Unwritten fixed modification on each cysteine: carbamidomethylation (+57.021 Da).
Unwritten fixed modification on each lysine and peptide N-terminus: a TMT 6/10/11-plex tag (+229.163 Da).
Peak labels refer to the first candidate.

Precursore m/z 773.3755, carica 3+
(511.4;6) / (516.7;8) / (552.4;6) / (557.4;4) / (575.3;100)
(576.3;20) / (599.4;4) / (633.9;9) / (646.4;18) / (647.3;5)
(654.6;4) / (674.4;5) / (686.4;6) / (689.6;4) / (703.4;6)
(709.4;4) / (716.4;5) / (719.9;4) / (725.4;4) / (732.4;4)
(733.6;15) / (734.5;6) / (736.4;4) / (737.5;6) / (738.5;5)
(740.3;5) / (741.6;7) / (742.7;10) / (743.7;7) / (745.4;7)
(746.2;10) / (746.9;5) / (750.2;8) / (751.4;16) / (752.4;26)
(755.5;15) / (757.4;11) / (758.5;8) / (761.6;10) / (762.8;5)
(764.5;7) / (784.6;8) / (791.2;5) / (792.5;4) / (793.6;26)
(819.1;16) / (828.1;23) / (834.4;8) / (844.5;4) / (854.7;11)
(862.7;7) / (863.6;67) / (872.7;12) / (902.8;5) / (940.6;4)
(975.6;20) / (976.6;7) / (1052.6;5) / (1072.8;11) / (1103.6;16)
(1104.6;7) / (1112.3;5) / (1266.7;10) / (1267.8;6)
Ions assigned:
575.3 → y5
646.4 → y6 +A
834.4 → y8 +TS
1052.6 → y9 +W(diox)
674.4 → b4
975.6 → b7 +TSI
1103.6 → b9 +GA
552.4 → b9 2+
1266.7 → b10 +Y
633.9 → b10 2+
742.7 → b11 2+ +W(diox)
793.6 → b12 2+ +T
872.7 → b14 2+ +SA
1072.8 → b18 2+
557.4 → y5-H2O
716.4 → y7-NH3
757.4 → b5-H2O
844.5 → b6-H2O
828.1 → b13-H2O 2+
863.6 → b14-H2O 2+
576.3 → y5 13C
647.3 → y6 13C
976.6 → b7 13C
1104.6 → b9 13C
1267.8 → b10 13C
Candidate: DITDTSIGAYW(diox)TSAP(ox)GMVR [75%]; or DITDTSIGAYW(diox)TSAPGM(ox)VR [10%]
Localization is not certain.
Protein: Collagen alpha-1(XII) chain (Col12a1, Q60847); Position in protein: 915-933; Taxon: Mus musculus; Neutral mass: 2317.105 Da

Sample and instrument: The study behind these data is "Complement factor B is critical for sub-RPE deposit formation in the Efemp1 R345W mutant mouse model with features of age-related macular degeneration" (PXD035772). The sample under study is from Mus musculus. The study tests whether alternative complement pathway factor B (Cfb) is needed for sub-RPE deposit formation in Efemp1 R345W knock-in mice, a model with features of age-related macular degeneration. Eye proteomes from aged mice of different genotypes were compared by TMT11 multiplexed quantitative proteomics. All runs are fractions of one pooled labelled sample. Cleavage enzyme: trypsin. Tandem mass spectra were obtained on Orbitrap Fusion Lumos by means of CID fragmentation. Fragment m/z values are accurate only to about 0.5.